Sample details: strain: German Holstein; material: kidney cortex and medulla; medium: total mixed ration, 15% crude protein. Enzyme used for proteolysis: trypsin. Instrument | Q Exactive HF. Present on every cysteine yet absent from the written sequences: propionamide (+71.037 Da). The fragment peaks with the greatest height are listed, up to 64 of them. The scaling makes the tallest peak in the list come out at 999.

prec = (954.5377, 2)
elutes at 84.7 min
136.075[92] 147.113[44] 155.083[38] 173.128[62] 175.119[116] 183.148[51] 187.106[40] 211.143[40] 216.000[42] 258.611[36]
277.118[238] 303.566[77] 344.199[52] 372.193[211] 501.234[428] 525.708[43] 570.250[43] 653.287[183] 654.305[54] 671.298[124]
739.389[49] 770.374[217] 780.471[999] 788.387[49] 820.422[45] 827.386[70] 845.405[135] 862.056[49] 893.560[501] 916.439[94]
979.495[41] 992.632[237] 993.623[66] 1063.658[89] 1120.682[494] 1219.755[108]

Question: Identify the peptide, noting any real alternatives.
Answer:
1. [-17.0265]-QLFESTVGAVLPGPLLQR [0.99]

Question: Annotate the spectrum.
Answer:
  175.119 y(1)
  780.471 y(7)
  893.560 y(8)
  992.632 y(9)
  1063.658 y(10)
  1120.682 y(11)
  1219.755 y(12)
  372.193 b(3)
  501.234 b(4)
  788.387 b(7)
  845.405 b(8)
  916.439 b(9)
  570.250 b(5)-H2O
  671.298 b(6)-H2O
  770.374 b(7)-H2O
  827.386 b(8)-H2O
  344.199 a(3)
  155.083 PG internal
  183.148 LP-CO internal
  211.143 LP internal
  277.118 FE internal

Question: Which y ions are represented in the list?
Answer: y1, y7, y8, y9, y10, y11 and y12.

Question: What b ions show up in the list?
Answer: b3, b4, b7, b8 and b9.